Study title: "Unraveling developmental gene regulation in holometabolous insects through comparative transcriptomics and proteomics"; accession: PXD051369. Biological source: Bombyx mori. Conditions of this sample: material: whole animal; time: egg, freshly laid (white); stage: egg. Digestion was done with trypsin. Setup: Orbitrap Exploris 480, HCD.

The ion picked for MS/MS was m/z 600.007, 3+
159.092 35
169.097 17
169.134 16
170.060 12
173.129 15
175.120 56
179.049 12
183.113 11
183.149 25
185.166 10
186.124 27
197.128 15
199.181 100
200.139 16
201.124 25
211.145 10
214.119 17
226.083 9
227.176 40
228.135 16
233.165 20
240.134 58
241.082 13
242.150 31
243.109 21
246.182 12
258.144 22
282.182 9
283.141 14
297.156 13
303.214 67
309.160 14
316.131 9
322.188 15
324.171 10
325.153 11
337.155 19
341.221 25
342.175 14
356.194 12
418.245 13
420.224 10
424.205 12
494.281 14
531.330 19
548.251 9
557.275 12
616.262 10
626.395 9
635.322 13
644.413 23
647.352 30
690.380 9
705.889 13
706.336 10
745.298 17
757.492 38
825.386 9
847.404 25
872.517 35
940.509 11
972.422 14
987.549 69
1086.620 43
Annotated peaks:
175.120 → y1 +R
303.214 → y2 +K
418.245 → y3 +D
531.330 → y4 +I
644.413 → y5 +I
757.492 → y6 +L
872.517 → y7 +D
987.549 → y8 +D
494.281 → y8^2
1086.620 → y9 +V
258.144 → b3 +GSI
626.395 → y5-H2O
705.889 → y12-NH3^2
240.134 → b3-H2O
356.194 → int. IQN
Candidate: GSIIQNVVDDLIIDKR [99%]
Modified residues: none
Elemental formula: C78H136N22O26
Theoretical neutral mass: 1796.9996 Da
Matched intensity: 36%
Bonds covered: 10 of 15
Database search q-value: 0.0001
Protein match: 30K protein 25 (101746745, H9B458)
Protein positions: 69-84
Species: Bombyx mori
Observed mass: 1796.999 Da
Order not shown by the fragments: G1-I3, I4-V7